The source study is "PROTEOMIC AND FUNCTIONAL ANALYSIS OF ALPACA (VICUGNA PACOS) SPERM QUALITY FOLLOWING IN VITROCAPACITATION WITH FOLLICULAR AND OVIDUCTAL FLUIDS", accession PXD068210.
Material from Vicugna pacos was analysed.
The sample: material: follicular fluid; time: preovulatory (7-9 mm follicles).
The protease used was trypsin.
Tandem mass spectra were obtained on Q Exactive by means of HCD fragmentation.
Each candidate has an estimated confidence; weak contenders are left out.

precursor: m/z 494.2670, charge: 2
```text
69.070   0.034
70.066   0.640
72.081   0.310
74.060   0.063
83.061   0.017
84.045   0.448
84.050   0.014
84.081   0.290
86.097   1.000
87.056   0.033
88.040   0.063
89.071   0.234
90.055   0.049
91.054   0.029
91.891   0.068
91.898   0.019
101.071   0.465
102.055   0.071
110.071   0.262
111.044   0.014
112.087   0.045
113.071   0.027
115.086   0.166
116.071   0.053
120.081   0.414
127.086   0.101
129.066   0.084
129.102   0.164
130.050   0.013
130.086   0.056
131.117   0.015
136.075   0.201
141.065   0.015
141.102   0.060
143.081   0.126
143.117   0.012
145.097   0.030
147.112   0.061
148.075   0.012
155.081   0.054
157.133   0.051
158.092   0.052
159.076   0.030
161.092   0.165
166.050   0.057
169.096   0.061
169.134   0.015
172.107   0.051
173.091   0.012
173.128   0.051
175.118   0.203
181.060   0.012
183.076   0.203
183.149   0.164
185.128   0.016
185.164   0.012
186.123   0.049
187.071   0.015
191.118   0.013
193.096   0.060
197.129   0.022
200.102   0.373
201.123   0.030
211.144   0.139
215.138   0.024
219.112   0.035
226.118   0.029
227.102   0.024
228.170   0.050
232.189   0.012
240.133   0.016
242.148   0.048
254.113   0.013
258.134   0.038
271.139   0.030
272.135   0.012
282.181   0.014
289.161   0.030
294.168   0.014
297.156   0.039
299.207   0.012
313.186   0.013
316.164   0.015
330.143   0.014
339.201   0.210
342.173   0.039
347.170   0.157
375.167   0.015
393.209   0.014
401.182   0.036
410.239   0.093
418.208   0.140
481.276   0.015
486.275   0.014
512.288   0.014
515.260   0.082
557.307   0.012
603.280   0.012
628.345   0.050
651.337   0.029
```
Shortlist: {"AQFAPLQAAA": 0.99}
Mods: none | Elemental formula: C45H70N12O13 | Intensity explained: 53% | Bonds covered: 7 of 9 | Protein match: Alpha-2-HS-glycoprotein (AHSG, A0A6I9I3Q7) | Position in protein: 188-197 | Cleavage: one end was not made by the enzyme | Stretches of unproven order: A1-Q2, Q7-A8
What each peak is:
90.055 → y1 +A
161.092 → y2 +A
200.102 → b2 +AQ
347.170 → b3 +F
418.208 → b4 +A
515.260 → b5 +P
628.345 → b6 +L
143.081 → y2-H2O
183.076 → b2-NH3
330.143 → b3-NH3
401.182 → b4-NH3
172.107 → a2
271.139 → internal QAA
282.181 → internal APL
313.186 → internal LQA
316.164 → internal FAP
339.201 → internal PLQ
410.239 → internal APLQ
481.276 → internal PLQAA
70.066 → immonium P
84.045 → immonium Q-NH3
86.097 → immonium L/I
101.071 → immonium Q
120.081 → immonium F